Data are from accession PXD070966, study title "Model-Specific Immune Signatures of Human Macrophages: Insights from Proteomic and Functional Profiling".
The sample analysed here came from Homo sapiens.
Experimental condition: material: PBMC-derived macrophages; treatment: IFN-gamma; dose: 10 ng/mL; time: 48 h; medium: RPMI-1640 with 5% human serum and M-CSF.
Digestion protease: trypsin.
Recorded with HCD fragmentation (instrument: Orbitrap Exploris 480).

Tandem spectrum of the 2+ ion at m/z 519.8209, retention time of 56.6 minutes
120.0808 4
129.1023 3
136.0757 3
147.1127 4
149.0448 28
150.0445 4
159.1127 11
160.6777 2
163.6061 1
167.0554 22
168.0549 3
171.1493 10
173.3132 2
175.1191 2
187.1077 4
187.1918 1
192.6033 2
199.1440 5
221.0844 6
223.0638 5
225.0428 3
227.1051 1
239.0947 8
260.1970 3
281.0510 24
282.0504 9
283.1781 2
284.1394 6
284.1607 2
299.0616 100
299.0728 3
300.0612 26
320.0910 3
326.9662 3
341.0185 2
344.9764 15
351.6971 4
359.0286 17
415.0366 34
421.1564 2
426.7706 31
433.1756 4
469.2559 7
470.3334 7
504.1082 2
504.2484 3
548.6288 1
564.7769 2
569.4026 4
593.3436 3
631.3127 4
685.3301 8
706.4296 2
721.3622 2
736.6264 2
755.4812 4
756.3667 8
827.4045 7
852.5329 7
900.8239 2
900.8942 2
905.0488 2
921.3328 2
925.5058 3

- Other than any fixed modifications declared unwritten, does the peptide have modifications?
  No, none to report.

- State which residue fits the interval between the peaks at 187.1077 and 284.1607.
  The separation is 97.0530, consistent with proline (P) at residue mass 97.0528.

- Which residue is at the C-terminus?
  Residue: lysine (K).

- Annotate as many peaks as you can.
  y1 +K at 147.1127, y2 +L at 260.1970, y4 +PI at 470.3334, y5 +V at 569.4026, y6 +W at 755.4812, y7 +P at 852.5329, y7(2+) at 426.7706, b2 +SV at 187.1077, b3 +P at 284.1607, y1-18 at 129.1023, a2 at 159.1127

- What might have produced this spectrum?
  SVPWVPILK
P(correct): 0.99

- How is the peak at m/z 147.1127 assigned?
  m/z 147.1127 is labelled y1, which refers to the last residue (K), charge 1+.